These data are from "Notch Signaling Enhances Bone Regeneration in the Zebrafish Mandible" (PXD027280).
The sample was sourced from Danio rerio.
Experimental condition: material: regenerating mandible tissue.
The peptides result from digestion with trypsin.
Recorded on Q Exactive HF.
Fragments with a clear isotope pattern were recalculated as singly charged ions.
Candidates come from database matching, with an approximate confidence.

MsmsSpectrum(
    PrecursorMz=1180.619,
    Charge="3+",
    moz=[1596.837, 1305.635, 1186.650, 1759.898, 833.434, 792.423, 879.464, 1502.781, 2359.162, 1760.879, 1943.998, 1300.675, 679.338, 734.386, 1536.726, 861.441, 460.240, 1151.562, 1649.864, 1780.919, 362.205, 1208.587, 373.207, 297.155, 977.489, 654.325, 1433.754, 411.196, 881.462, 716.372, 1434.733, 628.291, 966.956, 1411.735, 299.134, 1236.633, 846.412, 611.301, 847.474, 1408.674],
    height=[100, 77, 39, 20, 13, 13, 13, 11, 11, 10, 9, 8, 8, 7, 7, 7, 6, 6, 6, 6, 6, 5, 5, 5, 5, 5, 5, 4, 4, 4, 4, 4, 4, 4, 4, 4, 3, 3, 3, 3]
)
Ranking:
1) VHEAELLSPGSTLVSFIYPAQNPELLQMLSQK [90%]
Calculated monoisotopic mass: 3538.8382 Da; Matched intensity: 61%; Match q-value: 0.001; Protein: NAD(P) transhydrogenase, mitochondrial isoform X1 (nnt2, A0AC58HW59); Position in protein: 254-285; Taxon: Danio rerio
Peak annotations:
297.155	PAQ internal
362.205	y3
411.196	PAQN internal
611.301	b12++
679.338	b6
716.372	y6-H2O
734.386	y6
792.423	b7
847.474	y7
861.441	b8-H2O
879.464	b8
1186.650	y10
1300.675	y11
1411.735	y12-NH3
1433.754	b14
1502.781	b15-H2O
1596.837	y14
1649.864	b16-H2O
1759.898	y15
1780.919	b17
1943.998	b18